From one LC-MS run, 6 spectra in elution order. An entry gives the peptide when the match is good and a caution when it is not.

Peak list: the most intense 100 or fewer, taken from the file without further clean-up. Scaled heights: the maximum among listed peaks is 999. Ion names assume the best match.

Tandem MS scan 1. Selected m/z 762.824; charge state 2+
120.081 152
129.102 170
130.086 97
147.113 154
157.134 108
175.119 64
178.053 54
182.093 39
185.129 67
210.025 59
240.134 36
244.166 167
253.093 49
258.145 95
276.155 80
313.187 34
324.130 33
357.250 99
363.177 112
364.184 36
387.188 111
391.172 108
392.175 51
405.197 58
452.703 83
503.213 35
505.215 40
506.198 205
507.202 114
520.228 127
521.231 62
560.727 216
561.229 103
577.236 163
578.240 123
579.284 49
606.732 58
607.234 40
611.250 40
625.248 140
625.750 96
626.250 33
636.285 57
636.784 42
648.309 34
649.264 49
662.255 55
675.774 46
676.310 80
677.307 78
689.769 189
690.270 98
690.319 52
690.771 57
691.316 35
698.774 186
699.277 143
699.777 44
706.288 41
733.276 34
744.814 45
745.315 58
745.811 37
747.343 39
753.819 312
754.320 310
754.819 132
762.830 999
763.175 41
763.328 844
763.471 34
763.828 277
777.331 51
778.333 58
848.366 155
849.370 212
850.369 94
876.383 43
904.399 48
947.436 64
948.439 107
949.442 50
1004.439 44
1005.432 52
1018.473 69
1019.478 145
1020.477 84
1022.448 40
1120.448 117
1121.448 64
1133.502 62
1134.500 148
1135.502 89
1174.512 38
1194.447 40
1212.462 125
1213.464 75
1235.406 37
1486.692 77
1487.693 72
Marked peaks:
y1-H2O: 129.102
y1-NH3: 130.086
y1: 147.113
a2: 157.134
b2: 185.129
y2-H2O: 258.145
y2: 276.155
b3: 313.187
y3-H2O: 387.188
y3: 405.197
y4: 520.228
y4 isotope: 521.231
y10 2+: 606.732
y10 2+ isotope: 607.234
y5: 649.264
y11-NH3 2+: 662.255
b6: 690.319
y6: 706.288
precursor-H2O 2+: 753.819
precursor-H2O 2+ isotope: 754.320
precursor-H2O 2+ 2nd isotope: 754.819
b8: 876.383
b9: 1005.432
b10: 1120.448
b10 isotope: 1121.448
y10-H2O: 1194.447
y10: 1212.462
y10 isotope: 1213.464
Shortlist: {"ALQPLEEGEDEEK with a calcium ion in place of two protons (+37.947 Da) (unlocalised)": "90%"}
Organism: Homo sapiens; Neutral mass: 1523.633 Da

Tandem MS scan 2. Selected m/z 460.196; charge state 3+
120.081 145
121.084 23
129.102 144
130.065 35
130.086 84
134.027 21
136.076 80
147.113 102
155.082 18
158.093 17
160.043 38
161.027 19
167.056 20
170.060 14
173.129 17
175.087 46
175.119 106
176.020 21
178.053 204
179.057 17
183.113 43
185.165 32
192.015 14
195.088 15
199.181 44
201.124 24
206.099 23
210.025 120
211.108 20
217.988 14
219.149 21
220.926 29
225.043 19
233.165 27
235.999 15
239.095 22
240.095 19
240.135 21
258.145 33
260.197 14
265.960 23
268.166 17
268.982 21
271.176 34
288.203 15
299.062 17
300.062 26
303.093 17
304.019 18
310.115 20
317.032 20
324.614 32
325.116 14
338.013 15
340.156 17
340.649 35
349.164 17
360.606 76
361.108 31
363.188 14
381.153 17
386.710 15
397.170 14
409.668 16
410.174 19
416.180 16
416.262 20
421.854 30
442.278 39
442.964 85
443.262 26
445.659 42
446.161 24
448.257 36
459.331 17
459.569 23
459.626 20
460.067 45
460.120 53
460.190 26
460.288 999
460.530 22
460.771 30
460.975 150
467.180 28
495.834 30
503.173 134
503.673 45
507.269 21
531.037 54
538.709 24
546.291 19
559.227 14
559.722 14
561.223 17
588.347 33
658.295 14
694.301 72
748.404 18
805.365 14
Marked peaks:
y1-H2O: 129.102
y1-NH3: 130.086
y1: 147.113
y2-NH3: 258.145
b3: 310.115
b6 2+: 360.606
b6 2+ isotope: 361.108
b4: 381.153
y11 3+: 421.854
b8 2+: 445.659
b8 2+ isotope: 446.161
b9 2+: 503.173
b9 2+ isotope: 503.673
y5: 546.291
Shortlist: {"DGHAWDIGDVQK and a calcium ion in place of two protons (+37.947 Da), position not fixed by the fragments": "90%"}
Organism: Homo sapiens; Neutral mass: 1377.566 Da

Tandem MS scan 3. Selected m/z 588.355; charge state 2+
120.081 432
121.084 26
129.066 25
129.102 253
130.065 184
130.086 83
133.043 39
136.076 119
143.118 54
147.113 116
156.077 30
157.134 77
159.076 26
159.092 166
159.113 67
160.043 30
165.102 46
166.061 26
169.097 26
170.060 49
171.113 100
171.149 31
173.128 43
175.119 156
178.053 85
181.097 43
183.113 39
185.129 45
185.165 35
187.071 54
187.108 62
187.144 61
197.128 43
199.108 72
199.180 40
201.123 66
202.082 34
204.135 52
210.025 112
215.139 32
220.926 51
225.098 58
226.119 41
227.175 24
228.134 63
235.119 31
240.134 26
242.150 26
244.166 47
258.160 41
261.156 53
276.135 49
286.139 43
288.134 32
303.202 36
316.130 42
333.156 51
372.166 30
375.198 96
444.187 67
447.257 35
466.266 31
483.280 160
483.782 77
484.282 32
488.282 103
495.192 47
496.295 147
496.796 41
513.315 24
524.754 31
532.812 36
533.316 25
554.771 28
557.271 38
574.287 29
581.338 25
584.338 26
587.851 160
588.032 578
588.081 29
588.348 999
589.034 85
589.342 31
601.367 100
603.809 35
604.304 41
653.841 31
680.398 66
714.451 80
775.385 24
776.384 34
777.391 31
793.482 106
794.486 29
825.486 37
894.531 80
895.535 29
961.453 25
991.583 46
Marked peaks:
y1-H2O: 129.102
y1-NH3: 130.086
imm Y: 136.076
y1: 147.113
a2: 157.134
b2: 185.129
y2-NH3: 187.108
y2: 204.135
y3: 303.202
y4: 466.266
y9 2+: 496.295
y9 2+ isotope: 496.796
y6: 680.398
y7: 793.482
y7 isotope: 794.486
y8: 894.531
y8 isotope: 895.535
y9: 991.583
Shortlist: {"IAPTLTLYVGK": "99%"}
Share of listed intensity explained: 19%; Neutral mass: 1174.695 Da

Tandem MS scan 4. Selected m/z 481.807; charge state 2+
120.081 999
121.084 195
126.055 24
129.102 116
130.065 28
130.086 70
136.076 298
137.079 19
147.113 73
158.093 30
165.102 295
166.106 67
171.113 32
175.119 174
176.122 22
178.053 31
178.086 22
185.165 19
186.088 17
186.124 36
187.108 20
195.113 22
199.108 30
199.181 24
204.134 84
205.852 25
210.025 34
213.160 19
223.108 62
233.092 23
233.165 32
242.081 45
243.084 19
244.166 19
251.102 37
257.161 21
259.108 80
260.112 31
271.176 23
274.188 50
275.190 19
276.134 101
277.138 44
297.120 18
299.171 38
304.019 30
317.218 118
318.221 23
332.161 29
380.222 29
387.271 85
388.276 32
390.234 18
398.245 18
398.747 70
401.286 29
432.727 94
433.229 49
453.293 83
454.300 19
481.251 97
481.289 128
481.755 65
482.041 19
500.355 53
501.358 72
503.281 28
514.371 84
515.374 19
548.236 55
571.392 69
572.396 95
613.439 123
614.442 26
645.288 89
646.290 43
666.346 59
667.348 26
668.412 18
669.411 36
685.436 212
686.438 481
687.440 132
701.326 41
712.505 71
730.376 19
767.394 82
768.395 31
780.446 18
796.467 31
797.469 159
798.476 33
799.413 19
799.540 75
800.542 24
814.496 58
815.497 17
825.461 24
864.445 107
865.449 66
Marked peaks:
imm Y: 136.076
imm Y isotope: 137.079
y1-NH3: 158.093
y1: 175.119
y1 isotope: 176.122
a2: 223.108
b2-H2O: 233.092
b2: 251.102
y2-NH3: 271.176
b3-H2O: 332.161
y3: 401.286
y4: 514.371
y4 isotope: 515.374
y5: 613.439
y5 isotope: 614.442
y6: 712.505
y7: 799.540
y7 isotope: 800.542
Shortlist: {"YSVVLLLR": "98%"}
Share of listed intensity explained: 16%; Organism: Homo sapiens; Neutral mass: 961.599 Da

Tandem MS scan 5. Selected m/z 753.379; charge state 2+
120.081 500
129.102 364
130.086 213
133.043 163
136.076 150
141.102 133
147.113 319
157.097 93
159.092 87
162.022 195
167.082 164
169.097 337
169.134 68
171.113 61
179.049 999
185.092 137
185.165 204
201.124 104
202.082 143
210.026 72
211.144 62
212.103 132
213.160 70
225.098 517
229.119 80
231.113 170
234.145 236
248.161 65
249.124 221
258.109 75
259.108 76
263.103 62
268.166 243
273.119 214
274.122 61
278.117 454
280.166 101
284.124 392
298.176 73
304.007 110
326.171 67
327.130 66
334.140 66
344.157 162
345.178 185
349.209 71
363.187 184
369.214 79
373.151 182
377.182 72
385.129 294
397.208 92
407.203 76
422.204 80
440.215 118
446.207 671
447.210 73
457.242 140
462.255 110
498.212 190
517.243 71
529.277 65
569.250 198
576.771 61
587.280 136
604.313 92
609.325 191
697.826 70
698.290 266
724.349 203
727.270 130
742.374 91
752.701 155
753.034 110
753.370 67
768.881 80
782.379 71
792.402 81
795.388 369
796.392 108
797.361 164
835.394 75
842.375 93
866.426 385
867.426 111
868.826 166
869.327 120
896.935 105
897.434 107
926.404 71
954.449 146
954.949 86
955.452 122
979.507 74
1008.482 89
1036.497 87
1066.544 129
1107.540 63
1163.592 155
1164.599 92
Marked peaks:
imm F: 120.081
imm C(cam): 133.043
y1: 179.049
b2: 202.082
int PAV: 268.166
b3: 273.119
b3 isotope: 274.122
y2: 278.117
b4-NH3: 327.130
b4: 344.157
b5-NH3: 440.215
y4: 446.207
y4 isotope: 447.210
b5: 457.242
y5: 517.243
b6-NH3: 587.280
b6: 604.313
precursor 2+: 753.370
Shortlist: {"SNAALFQLGSAPAVC[Carbamidomethyl]": "99%"}
Share of listed intensity explained: 27%; Neutral mass: 1504.743 Da

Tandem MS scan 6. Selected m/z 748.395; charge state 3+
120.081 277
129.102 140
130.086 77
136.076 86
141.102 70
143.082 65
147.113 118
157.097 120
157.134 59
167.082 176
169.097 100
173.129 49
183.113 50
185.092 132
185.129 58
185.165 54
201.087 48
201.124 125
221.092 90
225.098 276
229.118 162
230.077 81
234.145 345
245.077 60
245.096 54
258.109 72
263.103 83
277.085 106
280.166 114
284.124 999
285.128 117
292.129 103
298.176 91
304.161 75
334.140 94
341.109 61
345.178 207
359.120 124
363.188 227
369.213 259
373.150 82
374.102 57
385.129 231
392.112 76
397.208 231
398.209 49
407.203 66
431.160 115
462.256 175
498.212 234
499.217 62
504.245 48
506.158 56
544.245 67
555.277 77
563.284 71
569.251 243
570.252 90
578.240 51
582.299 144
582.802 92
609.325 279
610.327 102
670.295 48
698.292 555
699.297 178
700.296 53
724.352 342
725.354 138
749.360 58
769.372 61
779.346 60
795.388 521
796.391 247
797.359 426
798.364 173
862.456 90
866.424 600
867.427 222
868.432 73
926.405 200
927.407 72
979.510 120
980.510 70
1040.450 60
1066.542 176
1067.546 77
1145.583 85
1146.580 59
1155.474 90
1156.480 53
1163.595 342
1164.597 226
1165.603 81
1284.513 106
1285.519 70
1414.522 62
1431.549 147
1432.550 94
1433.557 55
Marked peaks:
imm F: 120.081
imm Y: 136.076
b2-H2O: 245.096
b2: 263.103
y2: 304.161
b3-H2O: 373.150
b4: 504.245
y6: 795.388
y6 isotope: 796.391
y7: 866.424
y7 isotope: 867.427
y7 2nd isotope: 868.432
y9: 1066.542
y9 isotope: 1067.546
Shortlist: {"FDQLLAEEKTISAKYAEER selected as M+2": "50%", "SIPNGLHDPSSTYIRQLESK selected as M+1": "25%"}
Neutral mass: 2242.163 Da (M+2 peak)

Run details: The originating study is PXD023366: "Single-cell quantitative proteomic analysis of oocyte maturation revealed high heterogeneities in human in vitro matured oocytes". Species sampled: Homo sapiens. Experimental condition: material: oocyte (single cell); time: germinal vesicle stage; treatment: none (immature). The proteins had been digested by trypsin. The measurements used Q Exactive HF as the mass spectrometer and HCD for fragmentation.